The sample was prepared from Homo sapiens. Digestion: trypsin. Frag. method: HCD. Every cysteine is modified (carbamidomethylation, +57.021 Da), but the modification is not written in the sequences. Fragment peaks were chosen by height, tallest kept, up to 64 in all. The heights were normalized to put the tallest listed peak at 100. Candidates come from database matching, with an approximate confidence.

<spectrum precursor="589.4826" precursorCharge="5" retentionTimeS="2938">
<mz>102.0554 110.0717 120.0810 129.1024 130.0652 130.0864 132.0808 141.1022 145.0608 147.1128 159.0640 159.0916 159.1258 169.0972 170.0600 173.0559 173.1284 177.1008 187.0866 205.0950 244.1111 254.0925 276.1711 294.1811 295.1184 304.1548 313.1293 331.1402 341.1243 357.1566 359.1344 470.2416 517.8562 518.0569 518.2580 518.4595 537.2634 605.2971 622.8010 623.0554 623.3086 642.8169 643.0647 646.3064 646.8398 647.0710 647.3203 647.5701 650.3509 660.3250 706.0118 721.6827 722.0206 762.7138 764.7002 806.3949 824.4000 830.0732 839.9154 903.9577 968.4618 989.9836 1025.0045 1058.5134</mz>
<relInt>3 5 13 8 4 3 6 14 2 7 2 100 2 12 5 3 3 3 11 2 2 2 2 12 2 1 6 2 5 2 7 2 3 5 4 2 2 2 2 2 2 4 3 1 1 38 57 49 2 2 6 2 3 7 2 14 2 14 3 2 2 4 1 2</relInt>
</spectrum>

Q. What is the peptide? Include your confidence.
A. DGWPAMGIHGDKSQQERDWVLNEFK, high

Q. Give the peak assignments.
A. 102.0554 imm E; 110.0717 imm H; 120.0810 imm F; 129.1024 y1-H2O; 130.0864 y1-NH3; 141.1022 int PA-CO; 145.0608 a2; 147.1128 y1; 159.0916 imm W; 169.0972 int PA; 173.0559 b2; 276.1711 y2-H2O; 294.1811 y2; 331.1402 a3; 341.1243 b3-H2O; 357.1566 int PAMG; 359.1344 b3; 470.2416 int PAMGI; 517.8562 y22 5+; 518.0569 y22 5+ 13C; 518.2580 y22 5+ 13C2; 518.4595 y22 5+ 13C3; 537.2634 y4; 650.3509 y5; 660.3250 y16 3+; 706.0118 y17 3+; 762.7138 y19 3+; 806.3949 y20 3+; 830.0732 y21 3+; 839.9154 y13 2+; 903.9577 y14 2+; 989.9836 y16 2+; 1058.5134 y17 2+